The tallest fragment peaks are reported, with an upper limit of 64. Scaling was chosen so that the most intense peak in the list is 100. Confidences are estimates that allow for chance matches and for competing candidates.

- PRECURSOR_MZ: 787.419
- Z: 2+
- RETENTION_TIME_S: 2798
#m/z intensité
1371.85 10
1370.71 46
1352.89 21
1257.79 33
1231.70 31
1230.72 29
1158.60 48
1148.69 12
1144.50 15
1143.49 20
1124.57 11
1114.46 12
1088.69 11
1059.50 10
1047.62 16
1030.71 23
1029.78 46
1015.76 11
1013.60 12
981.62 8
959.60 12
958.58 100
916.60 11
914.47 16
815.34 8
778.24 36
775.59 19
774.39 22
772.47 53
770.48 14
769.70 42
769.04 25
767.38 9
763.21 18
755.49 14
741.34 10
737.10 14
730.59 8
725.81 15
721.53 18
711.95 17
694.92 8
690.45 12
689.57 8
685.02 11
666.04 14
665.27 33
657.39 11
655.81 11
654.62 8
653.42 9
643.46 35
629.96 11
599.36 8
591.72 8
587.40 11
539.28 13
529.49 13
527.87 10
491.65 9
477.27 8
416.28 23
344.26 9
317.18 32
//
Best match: MIVSNAGEEGAVVIGK
Reliability: 0.99
Modified residues: none | Molecular formula: C67H116N18O23S | Calculated mass: 1572.8181 Da | Explained intensity: 52% | Bonds covered: 10 of 15
Peak labels: 958.58 y10, 772.47 y8, 1158.60 b12, 1370.71 b14, 1029.78 y11, 778.24 precursor-H2O++, 643.46 y7, 665.27 y14++, 1257.79 b13, 317.18 y3, 1230.72 y13, 416.28 y4, 1030.71 y11 isotope, 774.39 a8, 914.47 b9-NH3, 755.49 y8-NH3, 959.60 y10 isotope, 1371.85 b14 isotope, 1059.50 b11, 344.26 b3, 599.36 b6-NH3

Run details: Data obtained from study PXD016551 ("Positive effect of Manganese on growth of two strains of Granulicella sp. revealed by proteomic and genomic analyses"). In terms of species, the sample is from Granulicella sp. The sample: strain: WH15; genome: CP042596; material: cells (cytosolic protein extract); time: day 4 of growth; medium: PSYL5 medium. Digest: trypsin. Instrument: LTQ Orbitrap Velos (fragmentation by CID). MS2 resolution: low (0.5 m/z tolerance).